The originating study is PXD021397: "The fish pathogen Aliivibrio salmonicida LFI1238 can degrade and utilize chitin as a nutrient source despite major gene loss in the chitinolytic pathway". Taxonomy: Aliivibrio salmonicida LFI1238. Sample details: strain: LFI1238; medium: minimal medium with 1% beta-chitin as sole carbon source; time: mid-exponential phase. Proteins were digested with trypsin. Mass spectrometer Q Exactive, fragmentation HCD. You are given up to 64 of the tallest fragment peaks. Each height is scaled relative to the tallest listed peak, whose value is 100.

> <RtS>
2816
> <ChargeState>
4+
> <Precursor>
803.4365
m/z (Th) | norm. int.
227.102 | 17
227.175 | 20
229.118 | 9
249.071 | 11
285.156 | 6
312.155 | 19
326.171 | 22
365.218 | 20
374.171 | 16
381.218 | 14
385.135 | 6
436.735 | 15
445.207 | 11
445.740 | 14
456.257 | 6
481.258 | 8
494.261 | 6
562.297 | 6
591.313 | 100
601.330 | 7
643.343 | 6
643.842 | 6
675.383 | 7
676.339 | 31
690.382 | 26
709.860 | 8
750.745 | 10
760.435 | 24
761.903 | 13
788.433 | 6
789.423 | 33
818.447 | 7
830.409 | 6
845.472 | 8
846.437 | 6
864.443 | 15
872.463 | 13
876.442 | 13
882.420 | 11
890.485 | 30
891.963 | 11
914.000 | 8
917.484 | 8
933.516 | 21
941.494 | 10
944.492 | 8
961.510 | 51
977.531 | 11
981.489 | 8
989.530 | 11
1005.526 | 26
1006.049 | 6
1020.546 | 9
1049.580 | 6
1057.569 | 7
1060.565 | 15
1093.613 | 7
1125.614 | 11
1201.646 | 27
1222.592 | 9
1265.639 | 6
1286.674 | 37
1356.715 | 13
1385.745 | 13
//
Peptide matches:
- ALRDYGITAPIDVHLM(ox)VKPVDSIVPEFAK	high, 99%
PTMs: oxidation on M16
Elemental formula: C147H236N36O42S
Calculated monoisotopic mass: 3209.7159 Da
Precursor mass error: +0.3 ppm
Explained intensity: 69%
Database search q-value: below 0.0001
Protein: Ribulose-phosphate 3-epimerase (rpe, B6EM47)
Protein positions: 55-83
Taxon: Aliivibrio salmonicida
Order not shown by the fragments: A1-D4, Y5-G6, P10-I11, P19-V20, D21-I23, F27-K29
Annotated peaks: 365.218 = y3; 494.261 = y4; 591.313 = y5; 690.382 = y6; 1005.526 = y9; 1201.646 = y11; 601.330 = y11(2+); 788.433 = y14(2+); 1020.546 = y18(2+); 1125.614 = y20(2+); 750.745 = y20(3+); 456.257 = b4; 676.339 = b6; 789.423 = b7; 445.740 = b8(2+); 961.510 = b9; 481.258 = b9(2+); 1286.674 = b12; 643.842 = b12(2+); 1385.745 = b13; 761.903 = b14(2+); 818.447 = b15(2+); 891.963 = b16(2+); 941.494 = b17(2+); 1093.613 = y20-64(2+); 872.463 = b8-18; 436.735 = b8-18(2+); 944.492 = b9-17; 933.516 = a9; 227.102 = int PE; 229.118 = int ID; 312.155 = int PVD; 326.171 = int PID; 374.171 = int PEF; 445.207 = int PEFA; 562.297 = int PIDVH; 675.383 = int PIDVHL